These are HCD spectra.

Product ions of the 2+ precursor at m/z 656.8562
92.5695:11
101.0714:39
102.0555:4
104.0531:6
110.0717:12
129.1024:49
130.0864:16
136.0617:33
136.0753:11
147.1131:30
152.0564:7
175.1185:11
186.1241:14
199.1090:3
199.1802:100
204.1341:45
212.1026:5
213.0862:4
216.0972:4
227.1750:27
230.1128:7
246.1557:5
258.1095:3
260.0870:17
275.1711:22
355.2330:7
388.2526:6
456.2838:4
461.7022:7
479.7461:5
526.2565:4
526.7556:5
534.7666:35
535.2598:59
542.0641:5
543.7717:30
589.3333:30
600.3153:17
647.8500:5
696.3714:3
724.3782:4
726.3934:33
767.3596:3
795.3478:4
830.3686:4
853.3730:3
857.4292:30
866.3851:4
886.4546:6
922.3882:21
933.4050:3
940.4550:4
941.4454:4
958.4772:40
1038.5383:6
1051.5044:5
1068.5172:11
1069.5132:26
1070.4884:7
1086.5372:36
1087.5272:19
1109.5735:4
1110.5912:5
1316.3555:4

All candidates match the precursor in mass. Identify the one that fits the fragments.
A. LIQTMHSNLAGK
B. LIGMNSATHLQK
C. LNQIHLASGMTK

LIQTMHSNLAGK, listed as A. Totals of matched b and y ions: 18 for A, 8 for B and 2 for C.

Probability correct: 99%
Peak identities: 101.0714 [imm Q]; 104.0531 [imm M]; 110.0717 [imm H]; 129.1024 [y1-H2O]; 130.0864 [y1-NH3]; 147.1131 [y1]; 186.1241 [y2-H2O]; 199.1802 [a2]; 204.1341 [y2]; 212.1026 [int. QT-H2O]; 227.1750 [b2]; 230.1128 [int. QT]; 275.1711 [y3]; 355.2330 [b3]; 388.2526 [y4]; 456.2838 [b4]; 479.7461 [y9^2]; 534.7666 [y10-H2O^2]; 535.2598 [y10-NH3^2]; 543.7717 [y10^2]; 589.3333 [y6]; 600.3153 [y11^2]; 647.8500 [prec-H2O^2]; 724.3782 [b6]; 726.3934 [y7]; 857.4292 [y8]; 940.4550 [y9-H2O]; 941.4454 [y9-NH3]; 958.4772 [y9]; 1038.5383 [b9]; 1068.5172 [y10-H2O]; 1069.5132 [y10-NH3]; 1086.5372 [y10]; 1109.5735 [b10]